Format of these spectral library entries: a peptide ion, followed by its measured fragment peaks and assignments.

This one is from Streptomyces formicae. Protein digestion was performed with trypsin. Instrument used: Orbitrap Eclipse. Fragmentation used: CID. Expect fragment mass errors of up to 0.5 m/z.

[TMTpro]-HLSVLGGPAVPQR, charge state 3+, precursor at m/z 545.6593
968.59 ... 15.62 (b(7));
895.44 ... 10.36 (y(9) isotope);
894.55 ... 15.78 (y(9));
782.37 ... 30.54 (y(8) isotope);
781.40 ... 100.00 (y(8));
741.47 ... 16.28;
740.93 ... 35.11;
740.40 ... 34.89;
739.92 ... 36.99;
739.40 ... 48.93;
738.82 ... 31.30;
738.36 ... 18.91;
737.87 ... 36.69;
737.35 ... 15.78;
730.82 ... 11.36 (b(12)++);
730.31 ... 7.75;
725.42 ... 9.91 (y(7) isotope);
724.43 ... 38.31 (y(7));
668.33 ... 18.35 (y(6) isotope);
667.38 ... 55.47 (y(6));
642.48 ... 7.24 (b(3));
618.89 ... 17.64;
618.31 ... 45.51 (b(10)++);
608.84 ... 17.98;
608.32 ... 47.07;
607.75 ... 12.63;
604.32 ... 7.62;
569.38 ... 6.64;
568.89 ... 23.71 (b(9)++);
539.67 ... 24.52 (precursor-H2O+++);
536.76 ... 21.12;
536.24 ... 11.62;
533.80 ... 11.18 (b(8)++);
531.78 ... 11.46;
530.99 ... 8.76;
527.47 ... 7.29 (a(2));
510.52 ... 11.65;
504.19 ... 8.91;
499.41 ... 11.50 (y(4));
485.25 ... 31.98;
484.74 ... 95.36 (b(7)++);
457.66 ... 6.94;
457.26 ... 8.28;
456.84 ... 17.75;
456.27 ... 72.07 (b(6)++);
451.21 ... 10.83;
448.32 ... 6.91;
447.76 ... 8.84;
442.29 ... 8.62 (b(1));
428.26 ... 26.32;
427.75 ... 89.21 (b(5)++);
420.22 ... 20.01;
419.25 ... 6.48;
413.81 ... 21.03;
400.21 ... 57.81 (y(3));
371.75 ... 10.83;
371.20 ... 63.38 (b(4)++);
362.73 ... 12.24 (y(7)++);
362.22 ... 70.36;
357.19 ... 8.32;
334.70 ... 7.66;
334.21 ... 37.43 (y(6)++);
321.65 ... 21.45 (b(3)++);
312.66 ... 16.36
Posterior probability: 0.99